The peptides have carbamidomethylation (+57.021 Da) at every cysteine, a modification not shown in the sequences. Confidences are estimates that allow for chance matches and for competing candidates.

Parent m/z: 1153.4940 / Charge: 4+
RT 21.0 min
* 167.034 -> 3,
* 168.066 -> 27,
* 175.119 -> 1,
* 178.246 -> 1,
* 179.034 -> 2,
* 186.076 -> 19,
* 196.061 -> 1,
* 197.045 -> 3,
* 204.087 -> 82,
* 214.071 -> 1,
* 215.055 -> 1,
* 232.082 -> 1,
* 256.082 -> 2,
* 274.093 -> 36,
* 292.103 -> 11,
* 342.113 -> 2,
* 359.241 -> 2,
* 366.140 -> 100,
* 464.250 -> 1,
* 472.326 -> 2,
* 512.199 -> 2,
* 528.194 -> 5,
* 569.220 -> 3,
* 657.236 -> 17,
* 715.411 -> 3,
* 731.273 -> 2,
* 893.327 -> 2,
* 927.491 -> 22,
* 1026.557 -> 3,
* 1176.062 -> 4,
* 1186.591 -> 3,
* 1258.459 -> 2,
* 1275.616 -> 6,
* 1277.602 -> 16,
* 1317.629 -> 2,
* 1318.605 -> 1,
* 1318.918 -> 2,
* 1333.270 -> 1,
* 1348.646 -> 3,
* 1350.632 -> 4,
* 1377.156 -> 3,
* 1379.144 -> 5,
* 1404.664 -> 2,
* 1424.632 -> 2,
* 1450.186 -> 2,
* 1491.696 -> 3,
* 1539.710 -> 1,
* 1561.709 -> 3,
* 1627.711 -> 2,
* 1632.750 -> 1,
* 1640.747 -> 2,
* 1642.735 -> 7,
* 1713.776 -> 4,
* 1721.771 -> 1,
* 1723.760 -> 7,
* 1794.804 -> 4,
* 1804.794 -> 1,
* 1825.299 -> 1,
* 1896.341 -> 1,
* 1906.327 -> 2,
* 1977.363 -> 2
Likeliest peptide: no peptide assigned
Neutral mass: 4609.947 Da

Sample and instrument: The sample analysed here came from Homo sapiens. Conditions of this sample: material: blood plasma IgG; clinical group: healthy control. Enzyme: trypsin. Which instrument and fragmentation? Orbitrap Fusion Lumos and HCD.